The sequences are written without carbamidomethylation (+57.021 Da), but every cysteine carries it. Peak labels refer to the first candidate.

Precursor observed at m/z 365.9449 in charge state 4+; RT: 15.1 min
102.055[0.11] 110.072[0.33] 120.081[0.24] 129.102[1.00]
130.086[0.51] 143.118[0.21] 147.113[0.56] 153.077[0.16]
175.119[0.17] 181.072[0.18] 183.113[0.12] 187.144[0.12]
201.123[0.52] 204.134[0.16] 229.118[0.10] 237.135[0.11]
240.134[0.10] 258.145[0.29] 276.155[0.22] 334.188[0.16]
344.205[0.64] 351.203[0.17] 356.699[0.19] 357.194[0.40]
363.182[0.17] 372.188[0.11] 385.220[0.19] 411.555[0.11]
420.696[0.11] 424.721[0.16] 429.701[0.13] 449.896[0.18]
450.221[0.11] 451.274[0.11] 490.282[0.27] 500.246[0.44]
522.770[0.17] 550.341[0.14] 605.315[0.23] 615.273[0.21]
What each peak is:
147.113 y1
276.155 y2
490.282 y4
605.315 y5
424.721 y7++
411.555 y10+++
449.896 y11+++
229.118 b2
129.102 y1-H2O
130.086 y1-NH3
258.145 y2-H2O
237.135 y4-NH3++
201.123 a2
385.220 DLR internal
500.246 DLRD internal
102.055 E immonium
Rank 1: LDLRDDKDTIEK (0.99)
Chemical formula: C61H105N17O24
Cleavages seen: 7 of 11
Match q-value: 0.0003

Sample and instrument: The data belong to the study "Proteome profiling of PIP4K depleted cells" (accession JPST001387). Taxonomy: Homo sapiens. The sample: strain: U2OS; material: cells. Enzyme used for proteolysis: trypsin. Instrument | Q Exactive.